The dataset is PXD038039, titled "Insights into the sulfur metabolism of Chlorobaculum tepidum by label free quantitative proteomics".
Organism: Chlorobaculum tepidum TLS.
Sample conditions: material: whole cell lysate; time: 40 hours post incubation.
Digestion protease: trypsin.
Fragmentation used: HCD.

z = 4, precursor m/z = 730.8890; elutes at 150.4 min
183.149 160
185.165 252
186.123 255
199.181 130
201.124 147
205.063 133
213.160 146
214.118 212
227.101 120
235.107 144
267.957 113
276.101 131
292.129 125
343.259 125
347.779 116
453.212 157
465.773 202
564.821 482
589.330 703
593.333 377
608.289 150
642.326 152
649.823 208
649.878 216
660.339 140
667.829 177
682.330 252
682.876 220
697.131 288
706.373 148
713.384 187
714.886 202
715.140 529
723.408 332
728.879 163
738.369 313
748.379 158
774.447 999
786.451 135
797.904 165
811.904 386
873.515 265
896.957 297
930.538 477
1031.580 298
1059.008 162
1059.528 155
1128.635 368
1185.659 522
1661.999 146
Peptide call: AGM[+15.9949]GDEKRPIGSFIFLGPTGVGKTELAR
Conf.: fairly confident
PTMs: oxidation on M3
Monoisotopic mass: 2919.5277 Da
From protein: Probable chaperone protein ClpB 1 (clpB1, Q8KG79)
Residues: 162-189
Organism: Chlorobaculum tepidum
Marked peaks:
  186.123 GK internal
  205.063 GM[+15.9949] internal
  214.118 GVG internal
  235.107 SF internal
  276.101 b3
  292.129 GSF internal
  465.773 y9^2
  564.821 y11^2
  589.330 y5
  593.333 y12^2
  608.289 b12^2
  649.878 y13^2
  714.886 precursor-CH4SO^4
  715.140 precursor-CH4SO^4+i
  723.408 y14^2
  738.369 b14^2
  774.447 y7
  811.904 b15^2
  873.515 y8
  896.957 b17^2
  930.538 y9
  1031.580 y10
  1128.635 y11
  1185.659 y12